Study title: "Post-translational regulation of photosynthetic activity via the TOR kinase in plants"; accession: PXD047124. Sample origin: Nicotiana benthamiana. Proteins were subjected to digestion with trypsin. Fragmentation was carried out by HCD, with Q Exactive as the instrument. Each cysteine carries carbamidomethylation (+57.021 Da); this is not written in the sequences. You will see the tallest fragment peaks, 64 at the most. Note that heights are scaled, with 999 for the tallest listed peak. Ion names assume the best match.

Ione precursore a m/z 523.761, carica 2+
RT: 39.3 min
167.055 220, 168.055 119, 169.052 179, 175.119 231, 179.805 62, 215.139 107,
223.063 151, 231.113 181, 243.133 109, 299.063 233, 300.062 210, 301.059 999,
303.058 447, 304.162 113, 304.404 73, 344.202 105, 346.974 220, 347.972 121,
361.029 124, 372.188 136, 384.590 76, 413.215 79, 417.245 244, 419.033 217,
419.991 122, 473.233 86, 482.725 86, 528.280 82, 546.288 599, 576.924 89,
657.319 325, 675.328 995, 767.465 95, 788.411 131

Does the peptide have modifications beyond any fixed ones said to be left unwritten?
Yes, cyclisation to pyroglutamate on the N-terminus.

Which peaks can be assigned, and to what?
y1 = 175.12 | internal-IE-CO = 215.14 | a2 = 231.11 | internal-IE = 243.13 | y2 = 304.16 | b3 = 372.19 | y3 = 417.25 | y4-H2O = 528.28 | y4 = 546.29 | y5-H2O = 657.32 | y5 = 675.33 | y6 = 788.41

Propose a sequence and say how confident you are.
1. [-17.0265]-QFIEELER	99%

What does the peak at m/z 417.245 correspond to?
The m/z 417.245 peak is y3, meaning the last 3 residues (LER), charge 1+.

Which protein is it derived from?
Translocase of chloroplast 159, chloroplastic isoform X1 (LOC104230719, A0A1U7WTH0, Nicotiana sylvestris), residues 635 to 642 (other genes whose proteins hold it: 3).